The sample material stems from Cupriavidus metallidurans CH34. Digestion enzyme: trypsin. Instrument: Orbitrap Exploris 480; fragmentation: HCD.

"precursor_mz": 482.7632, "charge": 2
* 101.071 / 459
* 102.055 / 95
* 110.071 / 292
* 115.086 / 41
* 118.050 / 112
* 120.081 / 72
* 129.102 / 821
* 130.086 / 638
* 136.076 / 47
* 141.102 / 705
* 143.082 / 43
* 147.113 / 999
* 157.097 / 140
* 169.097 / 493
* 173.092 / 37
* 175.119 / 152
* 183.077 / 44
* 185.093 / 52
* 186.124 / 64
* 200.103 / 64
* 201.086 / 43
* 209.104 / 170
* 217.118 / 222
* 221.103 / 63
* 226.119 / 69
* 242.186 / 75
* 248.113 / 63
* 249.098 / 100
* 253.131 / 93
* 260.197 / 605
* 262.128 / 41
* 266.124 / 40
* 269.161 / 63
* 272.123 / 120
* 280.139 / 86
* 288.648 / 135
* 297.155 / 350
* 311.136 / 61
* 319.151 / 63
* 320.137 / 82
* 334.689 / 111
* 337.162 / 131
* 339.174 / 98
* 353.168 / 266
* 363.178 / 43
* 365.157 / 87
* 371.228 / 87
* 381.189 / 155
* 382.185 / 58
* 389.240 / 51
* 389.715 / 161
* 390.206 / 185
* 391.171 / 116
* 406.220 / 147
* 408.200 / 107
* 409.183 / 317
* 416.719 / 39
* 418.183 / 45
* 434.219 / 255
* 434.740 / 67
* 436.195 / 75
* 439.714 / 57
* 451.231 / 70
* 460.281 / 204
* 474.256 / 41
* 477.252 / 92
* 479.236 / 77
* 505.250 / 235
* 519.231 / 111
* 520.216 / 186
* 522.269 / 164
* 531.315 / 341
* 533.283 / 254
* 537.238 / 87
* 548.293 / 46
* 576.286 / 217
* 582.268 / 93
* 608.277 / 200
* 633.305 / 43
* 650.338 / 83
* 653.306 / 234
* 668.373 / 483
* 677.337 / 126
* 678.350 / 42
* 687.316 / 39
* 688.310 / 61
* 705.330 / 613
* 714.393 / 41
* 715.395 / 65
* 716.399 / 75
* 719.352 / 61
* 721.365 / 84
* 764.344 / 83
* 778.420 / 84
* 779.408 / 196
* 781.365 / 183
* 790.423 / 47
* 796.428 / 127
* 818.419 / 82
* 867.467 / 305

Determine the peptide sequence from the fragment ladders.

The precursor is at m/z 482.7632, its charge is 2+, and its neutral mass is 963.512 Da.

y series, read from the C-terminus, beginning at water plus a proton (19.018):
y1 147.113: +128.095 = K
y2 260.197: +113.084 = L/I
y3 389.240: +129.043 = E
y4 460.281: +71.041 = A
y5 531.315: +71.034 = A
y6 668.373: +137.058 = H
y7 796.428: +128.055 = Q
y8 867.467: +71.039 = A
Step from the final y ion to the whole peptide (MH+): 97.05 = P

b ladder, starting at 1.007 for a proton, read from the N-terminus:
b2 169.097: +168.090 = a gap that fits A + P (order open)
b3 297.155: +128.058 = Q
b4 434.219: +137.064 = H
b5 505.250: +71.031 = A
b6 576.286: +71.036 = A
b7 705.330: +129.044 = E
b8 818.419: +113.089 = L/I
Subtract the last b ion from the whole peptide (MH+, less water): 128.09 = K

matched_peptide = PAQHAAEIK; calculated_mass = 963.514 Da. These steps cannot tell L from I.

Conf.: 0.99
Assigned peaks: 147.113: y1, 129.102: y1-H2O, 141.102: a2, 130.086: y1-NH3, 705.330: b7, 260.197: y2, 169.097: b2, 668.373: y6, 101.071: Imm-Q, 297.155: b3, 531.315: y5, 409.183: internal-HAAE, 867.467: y8, 110.071: Imm-H, 353.168: b7²⁺, 434.219: b4, 505.250: b5, 576.286: b6, 460.281: y4, 779.408: y7-NH3, 390.206: y7-NH3²⁺, 209.104: internal-HA, 389.715: y7-H2O²⁺, 406.220: a4, 288.648: b6²⁺, 337.162: internal-AQH, 796.428: y7, 677.337: a7, 272.123: internal-AAE, 334.689: y6²⁺, 408.200: internal-AQHA, 102.055: Imm-E, 253.131: b5²⁺, 371.228: y3-H2O, 280.139: b6-NH3²⁺, 778.420: y7-H2O, 818.419: b8, 242.186: y2-H2O, 200.103: internal-AQ, 269.161: a3, 688.310: b7-NH3, 389.240: y3, 790.423: a8, 548.293: a6, 183.077: internal-AE-H2O, 201.086: internal-AE, 143.082: internal-AA, 115.086: internal-AA-CO, 474.256: prec-NH3²⁺, 266.124: internal-QH, 687.316: b7-H2O, 173.092: internal-AE-CO